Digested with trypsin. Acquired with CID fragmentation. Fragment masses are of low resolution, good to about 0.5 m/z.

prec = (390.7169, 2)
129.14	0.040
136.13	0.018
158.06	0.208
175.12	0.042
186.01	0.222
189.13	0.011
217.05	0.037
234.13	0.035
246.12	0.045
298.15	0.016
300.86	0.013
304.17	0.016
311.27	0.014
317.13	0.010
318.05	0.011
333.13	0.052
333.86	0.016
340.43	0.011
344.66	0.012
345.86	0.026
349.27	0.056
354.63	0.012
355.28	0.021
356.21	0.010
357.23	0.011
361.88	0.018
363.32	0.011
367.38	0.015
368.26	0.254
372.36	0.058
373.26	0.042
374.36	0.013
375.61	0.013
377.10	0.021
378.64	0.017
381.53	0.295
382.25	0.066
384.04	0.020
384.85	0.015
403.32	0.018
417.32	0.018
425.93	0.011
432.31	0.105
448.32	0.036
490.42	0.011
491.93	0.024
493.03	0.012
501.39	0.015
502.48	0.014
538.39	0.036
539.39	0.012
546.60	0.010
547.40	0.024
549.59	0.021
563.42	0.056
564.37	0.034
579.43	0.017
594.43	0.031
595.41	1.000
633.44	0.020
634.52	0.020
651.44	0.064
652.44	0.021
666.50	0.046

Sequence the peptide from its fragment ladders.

Neutral precursor mass: 779.419 Da, from m/z 390.7169 at charge 2+.

The y series is read from the C-terminus and starts from water plus a proton (19.018):
y2 234.13: +215.11 = a gap that fits K/Q + S, or N + T (order open)
y3 333.13: +99.00 = V
y4 432.31: +99.18 = V
y5 595.41: +163.10 = Y
y6 666.50: +71.09 = A
Delta (MH+ - last y): 113.93 = G with the terminal +57.02

b series, N-terminal end first, starting from the mass of a proton (1.007):
b2 186.01: +185.00 = a gap that fits A + N, or G + K/Q (order open)
b3 349.27: +163.26 = Y
b4 448.32: +99.05 = V
b5 547.40: +99.08 = V
From the last b ion up to MH+ less water: 215.02 = a gap that fits K/Q + S, or N + T (order open)

That gives [Carbamidomethyl]-GAYVV<gap 215.11>; these steps do not settle the rest.

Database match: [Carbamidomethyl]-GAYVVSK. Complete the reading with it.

Gap 215.11 -> SK (215.127)
The peptide's calculated mass is 779.418 Da.

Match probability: 85%
Identified fragments: 234.13: y2, 333.13: y3, 432.31: y4, 595.41: y5, 666.50: y6, 186.01: b2, 349.27: b3, 448.32: b4, 547.40: b5, 129.14: y1-H2O, 158.06: a2, 381.53: p-H2O++